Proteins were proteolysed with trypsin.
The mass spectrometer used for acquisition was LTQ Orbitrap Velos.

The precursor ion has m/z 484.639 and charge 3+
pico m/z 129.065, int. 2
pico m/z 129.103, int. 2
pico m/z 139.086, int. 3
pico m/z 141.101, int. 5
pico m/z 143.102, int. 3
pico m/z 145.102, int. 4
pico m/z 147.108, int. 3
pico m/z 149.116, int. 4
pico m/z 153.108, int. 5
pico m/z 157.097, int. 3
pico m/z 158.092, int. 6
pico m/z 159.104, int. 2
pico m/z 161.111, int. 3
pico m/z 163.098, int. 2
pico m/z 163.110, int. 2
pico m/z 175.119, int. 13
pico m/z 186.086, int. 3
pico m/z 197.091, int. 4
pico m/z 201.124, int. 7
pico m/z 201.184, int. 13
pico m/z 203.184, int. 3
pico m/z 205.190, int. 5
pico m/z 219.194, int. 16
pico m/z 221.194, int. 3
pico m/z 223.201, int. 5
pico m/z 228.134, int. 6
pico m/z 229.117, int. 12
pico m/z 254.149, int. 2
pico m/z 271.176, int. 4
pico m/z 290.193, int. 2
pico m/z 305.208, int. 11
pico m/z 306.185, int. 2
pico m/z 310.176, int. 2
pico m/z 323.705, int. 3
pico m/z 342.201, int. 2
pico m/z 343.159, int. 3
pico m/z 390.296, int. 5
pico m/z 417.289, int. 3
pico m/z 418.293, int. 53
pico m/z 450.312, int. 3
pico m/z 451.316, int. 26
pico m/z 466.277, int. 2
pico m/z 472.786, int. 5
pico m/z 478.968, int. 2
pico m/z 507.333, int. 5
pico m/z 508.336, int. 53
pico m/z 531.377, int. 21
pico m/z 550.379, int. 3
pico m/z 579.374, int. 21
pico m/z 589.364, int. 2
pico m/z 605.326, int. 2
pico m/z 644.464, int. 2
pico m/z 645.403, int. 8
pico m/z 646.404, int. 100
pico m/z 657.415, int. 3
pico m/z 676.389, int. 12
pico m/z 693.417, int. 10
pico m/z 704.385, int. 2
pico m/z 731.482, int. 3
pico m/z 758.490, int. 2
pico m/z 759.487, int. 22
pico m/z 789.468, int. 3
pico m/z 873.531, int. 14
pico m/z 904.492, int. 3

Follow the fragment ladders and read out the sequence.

At charge 3+, a precursor m/z of 484.639 gives a neutral mass of 1450.895 Da.

The y series is read from the C-terminus and starts from water plus a proton (19.018):
y1 451.316: +432.298 = K(+304.21)
y2 508.336: +57.020 = G
y3 579.374: +71.038 = A
y4 693.417: +114.043 = N
From the last y ion to the intact peptide (MH+): 758.49 = residues not identified by this step

b ladder from the N-terminus, baseline proton = 1.007:
b1 418.293: +417.286 = L/I with the terminal +304.21
b2 531.377: +113.084 = L/I
b3 646.404: +115.027 = D
b4 759.487: +113.083 = L/I
b5 873.531: +114.044 = N
Interval from the last b ion to the full peptide (MH+ less H2O): 560.36 = a gap that fits K(+304.21) + Q (order open)

Record: peptide [iTRAQ8plex]-LLDLNAGK[iTRAQ8plex], matched; mass 1450.897 Da, calculated. The mass differences alone cannot distinguish L from I.

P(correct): 0.99
Fragment annotation: 451.316 y1, 508.336 y2, 579.374 y3, 290.193 y3^2+, 693.417 y4, 418.293 b1, 531.377 b2, 646.404 b3, 759.487 b4, 873.531 b5, 676.389 y4-NH3, 789.468 y5-NH3, 904.492 y6-NH3, 390.296 a1, 129.065 internal AG, 158.092 internal NA-CO, 186.086 internal NA, 201.124 internal LD-CO, 228.134 internal LN, 229.117 internal LD, 342.201 internal LDL, 343.159 internal DLN